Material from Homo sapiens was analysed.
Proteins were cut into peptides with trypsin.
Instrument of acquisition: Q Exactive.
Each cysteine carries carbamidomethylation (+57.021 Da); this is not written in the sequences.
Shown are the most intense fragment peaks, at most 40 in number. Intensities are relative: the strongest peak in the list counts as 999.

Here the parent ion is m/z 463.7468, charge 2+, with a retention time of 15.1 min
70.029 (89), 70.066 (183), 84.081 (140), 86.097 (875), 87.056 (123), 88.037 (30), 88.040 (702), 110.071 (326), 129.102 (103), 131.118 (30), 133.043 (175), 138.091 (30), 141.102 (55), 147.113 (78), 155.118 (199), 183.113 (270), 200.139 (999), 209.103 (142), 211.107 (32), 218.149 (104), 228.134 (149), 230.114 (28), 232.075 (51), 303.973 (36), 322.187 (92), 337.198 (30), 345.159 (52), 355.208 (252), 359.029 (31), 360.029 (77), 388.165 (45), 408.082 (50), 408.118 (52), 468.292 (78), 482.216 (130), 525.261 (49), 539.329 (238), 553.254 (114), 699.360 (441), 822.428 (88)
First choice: NLCAIHAK
Confidence: 99%
Mods: only the fixed ones
Chemical formula: C39H67N13O11S
Theoretical neutral mass: 925.4804 Da
Error: -1.4 ppm
Intensity explained: 69%
Backbone bonds with an ion: 6 of 7
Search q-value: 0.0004
Precursor neutral mass: 925.479 Da
Order not shown by the fragments: N1-L2
Fragment matches:
70.029 89 ?
70.066 183 ?
84.081 140 K-NH3 immonium
86.097 875 L/I immonium
87.056 123 a(1)
88.037 30 ?
88.040 702 ?
110.071 326 H immonium
129.102 103 y(1)-H2O
131.118 30 ?
133.043 175 C(cam) immonium
138.091 30 ?
141.102 55 ?
147.113 78 y(1)
155.118 199 ?
183.113 270 ?
200.139 999 a(2)
209.103 142 internal HA
211.107 32 b(2)-NH3
218.149 104 y(2)
228.134 149 b(2)
230.114 28 ?
232.075 51 internal CA
303.973 36 ?
322.187 92 internal AIH
337.198 30 y(3)-H2O
345.159 52 internal LCA
355.208 252 y(3)
359.029 31 ?
360.029 77 ?
388.165 45 b(3)
408.082 50 ?
408.118 52 ?
468.292 78 y(4)
482.216 130 internal CAIH
525.261 49 ?
539.329 238 y(5)
553.254 114 ?
699.360 441 y(6)
822.428 88 ?